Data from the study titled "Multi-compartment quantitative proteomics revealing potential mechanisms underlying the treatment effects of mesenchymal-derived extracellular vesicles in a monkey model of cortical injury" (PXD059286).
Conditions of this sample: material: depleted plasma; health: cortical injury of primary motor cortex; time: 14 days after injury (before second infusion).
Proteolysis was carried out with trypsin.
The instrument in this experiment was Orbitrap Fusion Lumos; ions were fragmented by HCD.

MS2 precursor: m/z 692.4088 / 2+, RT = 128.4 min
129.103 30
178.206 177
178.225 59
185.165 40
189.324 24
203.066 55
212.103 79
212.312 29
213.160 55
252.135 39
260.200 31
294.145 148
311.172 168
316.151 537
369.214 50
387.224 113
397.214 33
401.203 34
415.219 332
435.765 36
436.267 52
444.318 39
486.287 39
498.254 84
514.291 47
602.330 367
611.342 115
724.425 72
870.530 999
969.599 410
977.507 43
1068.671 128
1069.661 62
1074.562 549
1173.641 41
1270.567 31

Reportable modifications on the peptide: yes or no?
No.

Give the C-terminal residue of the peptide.
Lysine, K.

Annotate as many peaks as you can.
{"260.20": "y2", "444.32": "y4", "870.53": "y8", "435.77": "y8(2+)", "969.60": "y9", "1068.67": "y10", "203.07": "b2", "316.15": "b3", "415.22": "b4", "514.29": "b5", "611.34": "b6", "129.10": "y1-H2O", "387.22": "a4", "185.17": "int LV-CO", "213.16": "int LV", "401.20": "int SELA", "498.25": "int PSELA"}

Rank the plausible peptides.
SDLVVPSELALLK (prob. 99%)